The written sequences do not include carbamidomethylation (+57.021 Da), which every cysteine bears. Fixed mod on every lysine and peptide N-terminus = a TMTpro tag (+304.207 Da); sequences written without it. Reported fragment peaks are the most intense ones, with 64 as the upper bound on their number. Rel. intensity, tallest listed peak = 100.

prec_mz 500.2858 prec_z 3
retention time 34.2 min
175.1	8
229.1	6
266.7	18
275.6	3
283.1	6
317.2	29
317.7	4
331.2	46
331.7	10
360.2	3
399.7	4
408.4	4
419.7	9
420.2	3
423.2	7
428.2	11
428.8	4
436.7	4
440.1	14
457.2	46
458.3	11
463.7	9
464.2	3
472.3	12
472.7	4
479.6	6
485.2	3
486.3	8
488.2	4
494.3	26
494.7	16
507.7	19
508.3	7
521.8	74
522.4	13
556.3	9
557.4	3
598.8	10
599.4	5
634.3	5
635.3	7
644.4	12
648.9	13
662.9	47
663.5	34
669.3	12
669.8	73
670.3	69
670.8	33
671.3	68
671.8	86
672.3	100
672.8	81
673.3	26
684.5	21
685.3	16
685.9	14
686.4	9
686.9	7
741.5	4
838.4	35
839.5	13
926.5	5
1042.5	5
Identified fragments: 175.1 (y1) | 360.2 (y3) | 457.2 (y4) | 229.1 (y4(2+)) | 556.3 (y5) | 684.5 (y7) | 838.4 (y9) | 419.7 (y9(2+)) | 266.7 (b2(2+)) | 331.2 (b3(2+)) | 408.4 (b5(2+)) | 436.7 (b6(2+)) | 472.3 (b7(2+)) | 1042.5 (b8) | 521.8 (b8(2+)) | 598.8 (b10(2+)) | 662.9 (b11(2+)) | 440.1 (y4-17) | 644.4 (b3-17) | 926.5 (b7-17) | 428.2 (b6-17(2+) or b6-18(2+)) | 494.3 (prec-18(3+)) | 458.3 (y4 isotope) | 557.4 (y5 isotope) | 839.5 (y9 isotope)
Proposed sequence: AREPGGAVPGQR, probability 0.99
Modifications: only the fixed ones
Molecular formula: C57[13C]7H108N20[15N]2O19
Theoretical neutral mass: 1497.8337 Da
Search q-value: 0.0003
Protein: Phospholipid/glycerol acyltransferase (KY5_4534, A0A291QD54)
Precursor neutral mass: 1497.836 Da
Order taken from the database: A1-R2, P4-G5

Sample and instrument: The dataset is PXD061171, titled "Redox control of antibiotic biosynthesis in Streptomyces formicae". The sample under study is from Streptomyces formicae. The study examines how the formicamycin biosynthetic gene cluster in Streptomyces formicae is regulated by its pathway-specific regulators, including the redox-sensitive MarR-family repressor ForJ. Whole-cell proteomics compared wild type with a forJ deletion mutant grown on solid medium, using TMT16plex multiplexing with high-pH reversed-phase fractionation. Proteins were cut into peptides with trypsin. Mass spectrometer: Orbitrap Eclipse. Fragmentation method: CID. Fragment tolerance: 0.5 m/z.